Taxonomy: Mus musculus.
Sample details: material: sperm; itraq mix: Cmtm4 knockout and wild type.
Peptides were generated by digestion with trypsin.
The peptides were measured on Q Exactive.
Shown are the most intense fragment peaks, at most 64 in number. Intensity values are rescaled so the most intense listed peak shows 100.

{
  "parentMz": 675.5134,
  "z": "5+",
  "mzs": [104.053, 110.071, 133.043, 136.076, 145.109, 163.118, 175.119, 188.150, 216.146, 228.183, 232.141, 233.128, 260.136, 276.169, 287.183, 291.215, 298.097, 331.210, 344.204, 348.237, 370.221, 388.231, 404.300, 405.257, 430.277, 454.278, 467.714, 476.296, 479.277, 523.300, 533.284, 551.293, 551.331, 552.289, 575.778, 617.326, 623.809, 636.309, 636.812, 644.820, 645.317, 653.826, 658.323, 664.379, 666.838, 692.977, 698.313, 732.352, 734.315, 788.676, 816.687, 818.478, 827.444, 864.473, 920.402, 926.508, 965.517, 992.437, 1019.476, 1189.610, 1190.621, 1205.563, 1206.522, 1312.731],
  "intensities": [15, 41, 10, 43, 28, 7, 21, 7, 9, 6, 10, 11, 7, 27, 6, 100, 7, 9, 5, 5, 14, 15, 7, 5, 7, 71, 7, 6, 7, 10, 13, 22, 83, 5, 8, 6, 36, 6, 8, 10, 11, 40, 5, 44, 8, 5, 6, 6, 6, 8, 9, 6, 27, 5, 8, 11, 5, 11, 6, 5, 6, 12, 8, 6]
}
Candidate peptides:
1) [+144.1021]-AATYLYVC[+57.0215]HYC[+57.0215]HEGNHQDTLNMPYK[+144.1021] [99%]
Calculated mass: 3372.5358 Da
Bonds covered: 12 of 24
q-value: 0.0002
From protein: Cysteine-rich secretory protein 4 (Crisp4, E9PVG4)
Position in protein: 210-234
Observed mass: 3372.531 Da
Residues whose order the peaks leave open: C8-N15, H16-D18, T19-M22
Peak assignments: y(1) = 291.215 | y(2) = 454.278 | y(3) = 551.331 | y(3)^2 = 276.169 | y(18)^3 = 816.687 | b(1) = 216.146 | b(2) = 287.183 | b(3) = 388.231 | b(4) = 551.293 | b(5) = 664.379 | b(6) = 827.444 | b(7) = 926.508 | b(15)^2 = 992.437 | b(18)^3 = 788.676 | b(3)-18 = 370.221 | b(4)-18 = 533.284 | a(1) = 188.150 | a(4) = 523.300 | internal-C[+57.0215]H = 298.097 | imm. M = 104.053 | imm. H = 110.071 | imm. C(cam) = 133.043 | imm. Y = 136.076 | tag ion = 145.109